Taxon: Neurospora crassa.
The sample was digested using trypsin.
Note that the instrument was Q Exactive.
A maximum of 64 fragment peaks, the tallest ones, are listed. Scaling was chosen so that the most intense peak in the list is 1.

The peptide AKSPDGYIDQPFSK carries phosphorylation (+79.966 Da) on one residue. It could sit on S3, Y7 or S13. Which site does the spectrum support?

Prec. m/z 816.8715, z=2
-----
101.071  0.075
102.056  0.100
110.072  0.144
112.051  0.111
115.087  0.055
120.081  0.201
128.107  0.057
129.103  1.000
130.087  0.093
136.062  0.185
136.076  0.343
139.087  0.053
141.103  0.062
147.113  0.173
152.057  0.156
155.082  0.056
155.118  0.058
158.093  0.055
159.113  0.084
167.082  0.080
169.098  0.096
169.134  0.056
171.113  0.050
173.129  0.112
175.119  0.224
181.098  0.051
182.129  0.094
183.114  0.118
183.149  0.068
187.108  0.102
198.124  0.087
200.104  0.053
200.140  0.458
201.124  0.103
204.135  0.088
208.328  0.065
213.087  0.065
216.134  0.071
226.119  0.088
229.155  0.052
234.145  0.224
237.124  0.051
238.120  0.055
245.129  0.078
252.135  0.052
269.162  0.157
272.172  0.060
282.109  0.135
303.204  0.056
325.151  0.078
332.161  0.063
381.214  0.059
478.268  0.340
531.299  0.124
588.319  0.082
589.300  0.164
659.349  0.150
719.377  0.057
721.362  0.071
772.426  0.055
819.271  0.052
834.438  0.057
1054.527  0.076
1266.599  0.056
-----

AKS(ph)PDGYIDQPFSK, with S3 as the site. It is S3, and not Y7, that fits y9 at 1054.527 and y11 at 1266.599. S3 accounts for y2 at 234.145, y4 at 478.268 and y9 at 1054.527, which S13 cannot do.

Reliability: firm
Ions assigned: imm(Q) 101.071, imm(F) 120.081, y1-H2O 129.103, y1-NH3 130.087, imm(Y) 136.076, y1 147.113, b2-H2O 182.129, b2-NH3 183.114, b2 200.140, y2-H2O 216.134, y2 234.145, b3-H3PO4 269.162, internal PFS 332.161, y3 381.214, y4 478.268, y5-H2O 588.319, y5-NH3 589.300, y7 834.438, y9 1054.527, y11 1266.599